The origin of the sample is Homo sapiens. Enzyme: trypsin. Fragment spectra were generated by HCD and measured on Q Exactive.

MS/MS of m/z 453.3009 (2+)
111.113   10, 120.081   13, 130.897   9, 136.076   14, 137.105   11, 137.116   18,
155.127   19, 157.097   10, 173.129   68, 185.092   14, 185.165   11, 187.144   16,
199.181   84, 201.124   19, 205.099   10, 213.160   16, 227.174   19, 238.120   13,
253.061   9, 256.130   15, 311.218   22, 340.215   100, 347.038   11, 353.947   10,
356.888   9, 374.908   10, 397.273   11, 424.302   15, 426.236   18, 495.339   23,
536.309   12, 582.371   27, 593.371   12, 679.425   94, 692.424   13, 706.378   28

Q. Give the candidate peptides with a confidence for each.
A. LLPSALGVK[Label:13C(6)15N(2)]
Confidence: confident, 99%

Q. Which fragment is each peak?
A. 137.116 = y1-H2O, 155.127 = y1, 157.097 = internal-GV, 185.092 = internal-PS, 199.181 = a2, 227.174 = b2, 238.120 = internal-PSA-H2O, 256.130 = internal-PSA, 311.218 = y3, 340.215 = y7++, 424.302 = y4, 426.236 = internal-PSALG, 495.339 = y5, 582.371 = y6, 679.425 = y7

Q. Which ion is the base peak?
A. The identity of the m/z 340.215 peak is y7++: the last 7 residues (PSALGVK), charge 2+.

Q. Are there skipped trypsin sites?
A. It has none.

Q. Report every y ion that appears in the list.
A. y1, y3, y4, y5, y6 and y7.

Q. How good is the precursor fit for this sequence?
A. The m/z calculates to 453.2991, so the error is +3.9 ppm.